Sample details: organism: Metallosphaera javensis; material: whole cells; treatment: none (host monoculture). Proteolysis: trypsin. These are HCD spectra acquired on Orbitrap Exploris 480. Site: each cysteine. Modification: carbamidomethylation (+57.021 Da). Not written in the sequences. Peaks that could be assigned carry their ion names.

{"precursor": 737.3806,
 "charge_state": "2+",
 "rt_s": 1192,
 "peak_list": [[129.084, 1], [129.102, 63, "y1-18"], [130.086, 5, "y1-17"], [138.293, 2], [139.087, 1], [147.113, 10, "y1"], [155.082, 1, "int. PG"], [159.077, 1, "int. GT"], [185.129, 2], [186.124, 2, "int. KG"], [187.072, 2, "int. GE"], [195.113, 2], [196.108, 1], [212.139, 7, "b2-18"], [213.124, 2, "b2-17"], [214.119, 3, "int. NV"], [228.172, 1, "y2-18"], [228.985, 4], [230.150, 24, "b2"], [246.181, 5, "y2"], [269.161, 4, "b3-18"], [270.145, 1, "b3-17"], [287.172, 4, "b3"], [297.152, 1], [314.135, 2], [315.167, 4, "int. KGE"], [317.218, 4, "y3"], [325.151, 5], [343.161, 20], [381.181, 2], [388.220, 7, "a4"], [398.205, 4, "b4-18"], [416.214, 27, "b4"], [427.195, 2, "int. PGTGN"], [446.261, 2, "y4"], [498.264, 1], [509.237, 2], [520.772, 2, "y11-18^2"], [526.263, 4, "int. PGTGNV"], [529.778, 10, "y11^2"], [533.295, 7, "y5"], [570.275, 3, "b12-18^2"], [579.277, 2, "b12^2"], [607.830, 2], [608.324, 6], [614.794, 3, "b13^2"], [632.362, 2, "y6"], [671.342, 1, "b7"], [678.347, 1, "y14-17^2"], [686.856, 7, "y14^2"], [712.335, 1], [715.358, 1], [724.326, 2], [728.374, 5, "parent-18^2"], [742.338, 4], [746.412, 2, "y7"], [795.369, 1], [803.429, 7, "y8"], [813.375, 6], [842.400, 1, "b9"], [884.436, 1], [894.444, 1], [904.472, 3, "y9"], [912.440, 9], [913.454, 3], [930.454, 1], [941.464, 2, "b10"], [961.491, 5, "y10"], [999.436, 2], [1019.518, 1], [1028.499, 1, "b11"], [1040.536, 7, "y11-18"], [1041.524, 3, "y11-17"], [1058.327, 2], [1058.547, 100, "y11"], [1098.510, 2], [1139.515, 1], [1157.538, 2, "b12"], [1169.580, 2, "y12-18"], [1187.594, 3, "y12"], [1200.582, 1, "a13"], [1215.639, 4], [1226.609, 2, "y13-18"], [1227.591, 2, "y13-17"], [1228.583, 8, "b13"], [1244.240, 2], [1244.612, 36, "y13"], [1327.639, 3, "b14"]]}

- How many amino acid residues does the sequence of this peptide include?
  It has 15 residues.

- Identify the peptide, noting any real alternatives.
  TKGEPGTGNVSEAVK
Confidence: 99%

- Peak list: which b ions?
  b2, b3, b4, b7, b9, b10, b11, b12, b13 and b14.

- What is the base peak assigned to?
  The ion at m/z 1058.547 is y11, corresponding to the last 11 residues (PGTGNVSEAVK), charge 1+.

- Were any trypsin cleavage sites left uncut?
  n = 1; after K2.

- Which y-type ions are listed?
  y1, y2, y3, y4, y5, y6, y7, y8, y9, y10, y11, y12, y13 and y14.